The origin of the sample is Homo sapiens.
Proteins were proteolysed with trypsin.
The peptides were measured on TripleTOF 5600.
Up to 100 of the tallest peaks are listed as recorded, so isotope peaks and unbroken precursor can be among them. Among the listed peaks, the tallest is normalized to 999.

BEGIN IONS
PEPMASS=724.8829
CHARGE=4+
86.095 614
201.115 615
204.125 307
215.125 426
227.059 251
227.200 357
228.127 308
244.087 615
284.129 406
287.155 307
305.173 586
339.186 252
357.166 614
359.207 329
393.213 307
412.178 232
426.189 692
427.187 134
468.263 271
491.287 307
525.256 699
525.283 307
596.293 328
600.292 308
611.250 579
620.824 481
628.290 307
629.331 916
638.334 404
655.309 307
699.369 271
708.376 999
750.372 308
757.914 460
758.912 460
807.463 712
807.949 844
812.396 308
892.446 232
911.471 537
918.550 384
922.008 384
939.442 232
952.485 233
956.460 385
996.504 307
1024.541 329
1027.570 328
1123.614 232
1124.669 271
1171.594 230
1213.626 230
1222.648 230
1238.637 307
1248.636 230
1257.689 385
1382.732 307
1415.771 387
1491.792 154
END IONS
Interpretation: DQLSVLENGVDIVVGTPGRLDDLVSTGK
Certainty: 60%
Could also be: none of these (confidence 40%)
Precursor neutral mass: 2895.502 Da
Labelled peaks:
- 86.095: Imm-L/I
- 427.187: b4-NH3
- 491.287: y5
- 620.824: y12-NH3^2+
- 699.369: y14-H2O^2+
- 708.376: y14^2+
- 757.914: y15^2+
- 807.463: y16^2+
- 939.442: b9-NH3
- 956.460: b9
- 1257.689: y12
- 1382.732: b13
- 1415.771: y14